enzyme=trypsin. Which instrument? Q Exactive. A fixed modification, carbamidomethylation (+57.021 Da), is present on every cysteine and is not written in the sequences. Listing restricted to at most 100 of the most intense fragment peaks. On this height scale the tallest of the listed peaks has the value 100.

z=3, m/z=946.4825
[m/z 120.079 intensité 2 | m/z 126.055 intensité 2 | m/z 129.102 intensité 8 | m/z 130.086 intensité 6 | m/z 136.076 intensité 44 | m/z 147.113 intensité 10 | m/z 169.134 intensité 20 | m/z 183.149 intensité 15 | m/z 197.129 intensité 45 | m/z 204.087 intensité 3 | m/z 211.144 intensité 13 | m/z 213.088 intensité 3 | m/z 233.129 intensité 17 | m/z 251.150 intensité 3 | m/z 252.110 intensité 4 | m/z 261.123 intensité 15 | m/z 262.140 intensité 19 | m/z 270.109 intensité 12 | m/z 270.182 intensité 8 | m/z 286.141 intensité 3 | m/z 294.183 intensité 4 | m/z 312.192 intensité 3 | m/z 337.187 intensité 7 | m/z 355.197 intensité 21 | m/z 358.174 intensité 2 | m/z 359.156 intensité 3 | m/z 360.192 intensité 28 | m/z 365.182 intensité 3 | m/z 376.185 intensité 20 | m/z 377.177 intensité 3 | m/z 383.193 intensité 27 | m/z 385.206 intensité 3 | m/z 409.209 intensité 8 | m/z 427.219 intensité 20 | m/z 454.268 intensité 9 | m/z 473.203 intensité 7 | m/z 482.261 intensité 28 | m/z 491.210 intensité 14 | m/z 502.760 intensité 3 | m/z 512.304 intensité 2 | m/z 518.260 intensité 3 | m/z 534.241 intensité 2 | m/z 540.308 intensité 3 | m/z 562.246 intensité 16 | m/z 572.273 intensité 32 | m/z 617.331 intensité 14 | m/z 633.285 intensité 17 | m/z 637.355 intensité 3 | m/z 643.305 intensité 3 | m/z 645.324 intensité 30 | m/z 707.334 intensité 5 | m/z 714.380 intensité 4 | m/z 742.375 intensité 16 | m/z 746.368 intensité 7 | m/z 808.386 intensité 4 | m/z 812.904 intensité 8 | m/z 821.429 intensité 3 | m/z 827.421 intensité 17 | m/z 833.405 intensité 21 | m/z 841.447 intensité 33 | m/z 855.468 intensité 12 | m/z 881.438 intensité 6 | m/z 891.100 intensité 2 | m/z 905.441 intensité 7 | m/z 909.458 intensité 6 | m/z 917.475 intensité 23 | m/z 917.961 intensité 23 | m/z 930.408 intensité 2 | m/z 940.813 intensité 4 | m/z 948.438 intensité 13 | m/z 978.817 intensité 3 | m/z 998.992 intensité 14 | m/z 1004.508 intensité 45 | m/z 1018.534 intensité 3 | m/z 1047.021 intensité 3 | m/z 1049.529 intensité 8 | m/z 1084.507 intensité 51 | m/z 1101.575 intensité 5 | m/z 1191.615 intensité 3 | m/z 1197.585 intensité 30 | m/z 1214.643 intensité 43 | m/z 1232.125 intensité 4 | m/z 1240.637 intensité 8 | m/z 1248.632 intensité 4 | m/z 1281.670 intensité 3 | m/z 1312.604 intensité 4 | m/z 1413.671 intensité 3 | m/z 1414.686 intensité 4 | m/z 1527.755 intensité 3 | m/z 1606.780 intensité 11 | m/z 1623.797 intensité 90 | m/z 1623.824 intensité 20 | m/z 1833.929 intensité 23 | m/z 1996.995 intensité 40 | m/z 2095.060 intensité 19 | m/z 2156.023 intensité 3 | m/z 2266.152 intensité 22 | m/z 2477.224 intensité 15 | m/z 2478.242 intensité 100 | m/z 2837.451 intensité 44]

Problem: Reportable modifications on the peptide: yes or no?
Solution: Yes; deamidation on N5.

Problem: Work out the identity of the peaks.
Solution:
mz,ion
129.102,y_1-H2O
130.086,y_1-NH3
136.076,imm. Y
147.113,y_1
169.134,a_2
183.149,int PL-CO
197.129,b_2
211.144,int PL
213.088,int PN(+0.98)
233.129,int PY-CO
251.150,int IH
252.110,int HN
261.123,int PY
262.140,y_2
270.109,int PN(+0.98)G
270.182,int GIV
286.141,int N(+0.98)GI
294.183,int PLT-H2O
312.192,int PLT
358.174,y_3-H2O
359.156,y_3-NH3
360.192,b_3
376.185,y_3
383.193,int PN(+0.98)GI
385.206,int N(+0.98)GIV
427.219,int PLTD
473.203,y_4-H2O
482.261,int PN(+0.98)GIV
491.210,y_4
534.241,y_10-NH3^2
562.246,y_5
572.273,b_5
633.285,y_6
637.355,int PLPLTD
643.305,int PYPN(+0.98)GI
645.324,int PN(+0.98)GIVY
707.334,y_13^2
714.380,a_7
742.375,b_7
746.368,y_7
833.405,y_8
841.447,b_8
917.475,y_17^2
930.408,y_9-NH3
940.813,p-NH3^3
998.992,y_18^2
1004.508,b_9
1084.507,y_10
1101.575,b_10
1197.585,y_11
1214.643,b_11
1312.604,y_12
1413.671,y_13
1414.686,y_13+i
1606.780,y_15-NH3
1623.797,y_15
1623.824,b_15-NH3
1833.929,y_17
1996.995,y_18
2266.152,y_21
2478.242,y_23
2837.451,p

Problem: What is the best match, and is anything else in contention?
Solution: VPYPN(+0.98)GIVYPLPLTDIHNSLAADNDK
How sure: 0.98

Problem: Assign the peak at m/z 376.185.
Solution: Ion: y_3. m/z: 376.185. Corresponds to the last 3 residues (NDK), charge 1+.